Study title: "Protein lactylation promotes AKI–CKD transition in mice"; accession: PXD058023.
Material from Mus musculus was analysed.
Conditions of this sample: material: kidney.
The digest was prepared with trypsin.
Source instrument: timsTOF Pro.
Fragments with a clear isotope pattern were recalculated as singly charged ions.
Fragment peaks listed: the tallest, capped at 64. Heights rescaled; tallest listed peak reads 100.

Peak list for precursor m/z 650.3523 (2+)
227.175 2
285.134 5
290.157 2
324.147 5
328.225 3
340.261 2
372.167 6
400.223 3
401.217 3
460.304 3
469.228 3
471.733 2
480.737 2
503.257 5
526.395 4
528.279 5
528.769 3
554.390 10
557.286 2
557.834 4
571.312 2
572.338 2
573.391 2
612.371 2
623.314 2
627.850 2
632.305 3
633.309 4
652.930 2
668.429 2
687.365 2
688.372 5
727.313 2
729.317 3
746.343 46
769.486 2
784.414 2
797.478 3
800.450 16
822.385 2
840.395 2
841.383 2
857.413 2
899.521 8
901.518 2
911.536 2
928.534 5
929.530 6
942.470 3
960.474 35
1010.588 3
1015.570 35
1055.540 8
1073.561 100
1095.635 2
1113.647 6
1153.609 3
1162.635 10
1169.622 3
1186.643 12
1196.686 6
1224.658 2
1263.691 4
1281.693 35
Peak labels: b2 at 285.134 | b3 at 372.167 | y3 at 460.304 | b4 at 469.228 | y4 at 573.391 | b6 at 727.313 | b7-H2O at 822.385 | b7 at 840.395 | y7 at 928.534 | y8 at 1015.570 | b9 at 1153.609 | y9 at 1162.635
Match: HFSPEELK[+86.0368]VK
Probability correct: 0.80
Competing matches: HFSPEELKVK[+86.0368] (prob. 0.05)
Positional isomers that this scan does not fully resolve.
From protein: Alpha-crystallin B chain (Cryab, P23927)
Position in protein: 83-92
Precursor neutral mass: 1298.690 Da